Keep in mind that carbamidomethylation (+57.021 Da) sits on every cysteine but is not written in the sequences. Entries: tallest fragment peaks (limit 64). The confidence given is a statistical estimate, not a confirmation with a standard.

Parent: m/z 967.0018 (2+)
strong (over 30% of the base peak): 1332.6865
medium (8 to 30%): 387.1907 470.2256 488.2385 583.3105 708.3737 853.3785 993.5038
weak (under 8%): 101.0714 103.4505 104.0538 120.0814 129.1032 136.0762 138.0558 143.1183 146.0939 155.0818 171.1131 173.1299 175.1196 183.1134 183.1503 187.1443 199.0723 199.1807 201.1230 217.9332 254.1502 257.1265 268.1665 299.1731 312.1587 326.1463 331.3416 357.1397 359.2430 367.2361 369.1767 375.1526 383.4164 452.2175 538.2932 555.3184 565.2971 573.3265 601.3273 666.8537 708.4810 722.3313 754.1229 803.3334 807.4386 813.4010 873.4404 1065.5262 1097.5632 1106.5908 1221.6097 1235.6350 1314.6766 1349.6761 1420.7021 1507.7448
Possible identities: {"LGTDTIPGIVIMNGTSESK": "90%"}
Modifications: none | Calculated mass: 1931.9874 Da | Precursor mass error: +0.9 ppm | Matched intensity: 61% | Bonds covered: 8 of 18 | Residues whose order the peaks leave open: L1-G2, T3-D4, G8-I9, V10-I11, N13-K19
Peak assignments:
mz,ion
104.0538,imm. M
129.1032,y1-H2O
143.1183,a2
155.0818,int PG
171.1131,b2
254.1502,b3-H2O
268.1665,int IPG
367.2361,int PGIV
369.1767,b4-H2O
375.1526,int GTDT
387.1907,b4
470.2256,b5-H2O
488.2385,b5
573.3265,a6
583.3105,b6-H2O
601.3273,b6
666.8537,y13^2+
722.3313,y7
853.3785,y8
873.4404,y17-NH3^2+
1065.5262,y10
1235.6350,y12
1314.6766,y13-H2O
1332.6865,y13

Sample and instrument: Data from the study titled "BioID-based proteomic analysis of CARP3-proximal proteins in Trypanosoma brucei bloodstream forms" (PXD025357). The sample derives from Trypanosoma brucei. Conditions of this sample: material: cells; time: bloodstream form. The digesting enzyme was trypsin. Data were collected on Q Exactive. Multiply charged fragments may be listed at their singly charged m/z, since the data were charge-deconvoluted.